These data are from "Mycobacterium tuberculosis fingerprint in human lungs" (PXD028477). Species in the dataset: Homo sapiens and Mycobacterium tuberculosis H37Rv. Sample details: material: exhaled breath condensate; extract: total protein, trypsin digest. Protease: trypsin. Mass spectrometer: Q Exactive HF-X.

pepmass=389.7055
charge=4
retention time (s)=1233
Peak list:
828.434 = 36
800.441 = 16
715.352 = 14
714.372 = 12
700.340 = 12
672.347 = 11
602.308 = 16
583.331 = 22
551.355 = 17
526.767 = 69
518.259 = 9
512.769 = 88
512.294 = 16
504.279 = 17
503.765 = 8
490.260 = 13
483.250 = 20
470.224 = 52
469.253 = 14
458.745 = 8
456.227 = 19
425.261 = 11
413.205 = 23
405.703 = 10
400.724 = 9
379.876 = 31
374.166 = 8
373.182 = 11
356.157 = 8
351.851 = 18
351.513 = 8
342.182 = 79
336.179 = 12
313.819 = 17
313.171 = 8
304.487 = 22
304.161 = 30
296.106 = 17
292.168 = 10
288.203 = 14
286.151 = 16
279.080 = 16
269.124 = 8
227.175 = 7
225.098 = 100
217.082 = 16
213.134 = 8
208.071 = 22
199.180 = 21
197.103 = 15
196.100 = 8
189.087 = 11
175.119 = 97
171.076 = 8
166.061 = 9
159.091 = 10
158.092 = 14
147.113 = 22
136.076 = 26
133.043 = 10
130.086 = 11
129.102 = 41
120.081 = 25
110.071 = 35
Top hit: SHKWDRELISER
Estimated confidence: 0.99
Modified residues: none
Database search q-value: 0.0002
Source protein: Hemopexin (HPX, P02790)
Residues: 78-89
Organism: Homo sapiens
Observed mass: 1554.793 Da
Fragment matches: immonium H = 110.071; y(1)-17 = 158.092; immonium W = 159.091; y(1) = 175.119; y(3)^2+ = 196.100; a(2) = 197.103; b(2) = 225.098; y(2)-18 = 286.151; y(2) = 304.161; b(7)^3+ = 313.819; b(8)^3+ = 351.513; y(3)-18 = 373.182; y(3)-17 = 374.166; b(6)^2+ = 405.703; b(7)^2+ = 470.224; y(11)^3+ = 490.260; y(4) = 504.279; b(8)^2+ = 526.767; y(9)^2+ = 602.308
Apparently also in the isolation window: C[+57.0215]YEMASHLR, 3+, precursor 389.51. Ions: y(2) = 288.203; y(3) = 425.261; y(4) = 512.294; y(5) = 583.331; y(6) = 714.372